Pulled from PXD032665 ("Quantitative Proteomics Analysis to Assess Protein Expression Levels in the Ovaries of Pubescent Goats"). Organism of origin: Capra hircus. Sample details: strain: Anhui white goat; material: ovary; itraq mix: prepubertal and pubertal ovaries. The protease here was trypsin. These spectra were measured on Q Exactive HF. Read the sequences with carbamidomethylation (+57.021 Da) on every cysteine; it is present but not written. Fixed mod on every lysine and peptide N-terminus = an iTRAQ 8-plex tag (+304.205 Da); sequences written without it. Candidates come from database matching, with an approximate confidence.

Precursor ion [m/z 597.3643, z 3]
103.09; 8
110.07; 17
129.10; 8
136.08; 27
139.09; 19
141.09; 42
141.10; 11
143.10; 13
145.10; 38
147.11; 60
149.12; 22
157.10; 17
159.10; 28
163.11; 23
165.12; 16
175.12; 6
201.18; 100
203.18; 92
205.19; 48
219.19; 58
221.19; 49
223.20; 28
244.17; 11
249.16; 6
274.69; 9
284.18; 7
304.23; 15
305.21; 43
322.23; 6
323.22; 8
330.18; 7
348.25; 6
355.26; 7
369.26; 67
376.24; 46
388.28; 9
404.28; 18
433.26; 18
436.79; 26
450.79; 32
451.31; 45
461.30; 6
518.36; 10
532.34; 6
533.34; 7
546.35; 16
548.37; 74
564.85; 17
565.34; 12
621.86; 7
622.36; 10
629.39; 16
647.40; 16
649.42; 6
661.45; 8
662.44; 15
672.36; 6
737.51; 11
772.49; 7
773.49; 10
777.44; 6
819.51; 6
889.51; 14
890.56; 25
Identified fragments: 451.31 -> y_1 +K; 548.37 -> y_2 +P; 274.69 -> y_2^2; 777.44 -> y_4 +DN; 737.51 -> b_1 +K; 369.26 -> b_1^2; 450.79 -> b_2^2 +Y; 564.85 -> b_4^2 +ID; 621.86 -> b_5^2 +N; 136.08 -> immonium Y; 305.21 -> cleaved tag; 622.36 -> b_5^2 isotope
Best candidate: KYIDNPK
Certainty: firm, 99%
Mods: only the fixed ones
Molecular formula: C61[13C]21H136N19[15N]3O21
Calculated monoisotopic mass: 1789.0866 Da
Precursor mass error: -8.7 ppm
Cleavages seen: 6 of 6
Observed mass: 1789.071 Da
Residues the ladder does not order: none